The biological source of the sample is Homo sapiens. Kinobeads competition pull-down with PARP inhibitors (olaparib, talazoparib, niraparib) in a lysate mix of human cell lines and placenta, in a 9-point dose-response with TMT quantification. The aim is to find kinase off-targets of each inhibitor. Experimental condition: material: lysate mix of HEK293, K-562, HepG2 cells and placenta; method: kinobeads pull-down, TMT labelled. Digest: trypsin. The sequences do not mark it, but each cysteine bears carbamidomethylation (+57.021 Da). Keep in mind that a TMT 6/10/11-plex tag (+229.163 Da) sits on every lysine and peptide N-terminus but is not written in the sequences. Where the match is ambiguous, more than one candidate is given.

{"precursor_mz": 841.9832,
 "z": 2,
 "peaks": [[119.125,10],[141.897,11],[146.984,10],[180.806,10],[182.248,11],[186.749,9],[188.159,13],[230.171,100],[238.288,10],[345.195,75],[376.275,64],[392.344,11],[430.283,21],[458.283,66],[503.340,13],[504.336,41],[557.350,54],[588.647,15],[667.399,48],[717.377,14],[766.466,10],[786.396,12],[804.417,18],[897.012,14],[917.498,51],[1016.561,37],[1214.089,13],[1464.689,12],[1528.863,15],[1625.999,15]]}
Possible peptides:
- DLVCSIVYQK 0.99
Modifications: only the fixed ones | Elemental formula: C70[13C]8H129N15[15N]2O21S | Calculated mass: 1681.9479 Da | Error: +2.4 ppm | Bond coverage: 9 of 9 | Organism: Homo sapiens | Residues the ladder does not order: none
Assignments:
cleaved tag: 230.171
b1: 345.195
b2: 458.283
y1: 376.275
b3: 557.350
b6: 917.498
y3: 667.399
y2: 504.336
b7: 1016.561
a2: 430.283
b5: 804.417
b4: 717.377
b5-H2O: 786.396
y4: 766.466